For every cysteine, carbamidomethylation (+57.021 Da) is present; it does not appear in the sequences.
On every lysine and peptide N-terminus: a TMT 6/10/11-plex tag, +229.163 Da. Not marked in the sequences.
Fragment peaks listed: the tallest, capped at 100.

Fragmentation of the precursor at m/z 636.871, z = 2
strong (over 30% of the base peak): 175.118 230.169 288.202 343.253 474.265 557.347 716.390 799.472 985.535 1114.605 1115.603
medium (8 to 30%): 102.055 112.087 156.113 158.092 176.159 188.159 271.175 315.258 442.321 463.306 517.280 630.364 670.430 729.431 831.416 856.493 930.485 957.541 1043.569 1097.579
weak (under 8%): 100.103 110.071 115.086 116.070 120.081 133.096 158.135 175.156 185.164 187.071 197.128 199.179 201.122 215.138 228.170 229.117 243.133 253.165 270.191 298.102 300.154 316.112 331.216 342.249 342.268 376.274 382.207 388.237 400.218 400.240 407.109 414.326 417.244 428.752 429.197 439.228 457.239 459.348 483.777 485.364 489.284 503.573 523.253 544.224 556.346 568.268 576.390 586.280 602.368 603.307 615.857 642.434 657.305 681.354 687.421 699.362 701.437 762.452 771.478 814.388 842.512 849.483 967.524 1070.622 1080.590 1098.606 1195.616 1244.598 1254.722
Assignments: 175.12 (y1), 288.20 (y2), 417.24 (y3), 474.27 (y4), 603.31 (y5), 716.39 (y6), 831.42 (y7), 930.49 (y8), 343.25 (b1), 442.32 (b2), 557.35 (b3), 670.43 (b4), 799.47 (b5), 856.49 (b6), 985.54 (b7), 158.09 (y1-NH3), 270.19 (y2-H2O), 271.18 (y2-NH3), 400.22 (y3-NH3), 457.24 (y4-NH3), 586.28 (y5-NH3), 699.36 (y6-NH3), 814.39 (y7-NH3), 967.52 (b7-H2O), 315.26 (a1), 414.33 (a2), 642.43 (a4), 771.48 (a5), 957.54 (a7), 187.07 (internal EG), 201.12 (internal DL-CO), 215.14 (internal LE-CO), 229.12 (internal DL), 243.13 (internal LE), 298.10 (internal EGE-H2O), 300.15 (internal LEG), 316.11 (internal EGE), 429.20 (internal LEGE), 102.06 (imm. E), 112.09 (imm. R-NH3), 230.17 (intact tag)
Peptide: LVDLEGELR [near certain, 99%]
Formula: C53[13C]4H98N13[15N]O18
Calculated monoisotopic mass: 1271.7288 Da
Bond coverage: 8 of 8
Species: Nematostella vectensis
Neutral mass: 1271.727 Da
Residues the ladder does not order: none

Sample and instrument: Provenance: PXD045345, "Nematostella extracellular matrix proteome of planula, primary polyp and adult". Material from Nematostella vectensis was analysed. The sample: material: decellularized mesoglea (extracellular matrix). The protease here was trypsin. For these measurements the instrument was Q Exactive.